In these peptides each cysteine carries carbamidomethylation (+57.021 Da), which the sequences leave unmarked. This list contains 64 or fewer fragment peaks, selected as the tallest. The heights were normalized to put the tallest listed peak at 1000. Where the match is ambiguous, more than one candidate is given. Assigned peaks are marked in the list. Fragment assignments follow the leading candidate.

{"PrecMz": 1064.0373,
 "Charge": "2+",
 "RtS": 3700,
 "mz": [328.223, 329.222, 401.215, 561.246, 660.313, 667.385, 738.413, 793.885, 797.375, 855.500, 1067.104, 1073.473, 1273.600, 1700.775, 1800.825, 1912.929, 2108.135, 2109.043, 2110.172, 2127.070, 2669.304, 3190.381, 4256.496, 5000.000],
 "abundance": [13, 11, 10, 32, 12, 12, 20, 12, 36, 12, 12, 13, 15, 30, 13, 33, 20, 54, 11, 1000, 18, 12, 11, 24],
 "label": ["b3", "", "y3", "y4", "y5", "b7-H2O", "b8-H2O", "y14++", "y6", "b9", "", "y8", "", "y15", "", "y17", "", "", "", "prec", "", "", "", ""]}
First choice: TILVNGSAVQAFEHVCPER
Posterior probability: 99%
Not ruled out: none found
PTMs: only the fixed ones
Molecular formula: C92H147N27O29S
Calculated monoisotopic mass: 2126.0579 Da
Error: +1.0 ppm
Share of listed intensity explained: 86%
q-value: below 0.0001
Precursor neutral mass: 2126.060 Da

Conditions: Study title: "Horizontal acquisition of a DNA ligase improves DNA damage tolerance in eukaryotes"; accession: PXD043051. Species of origin: Adineta vaga. Experimental condition: material: whole animal soluble protein extract. Enzyme: trypsin. Mass spectrometer: timsTOF Pro.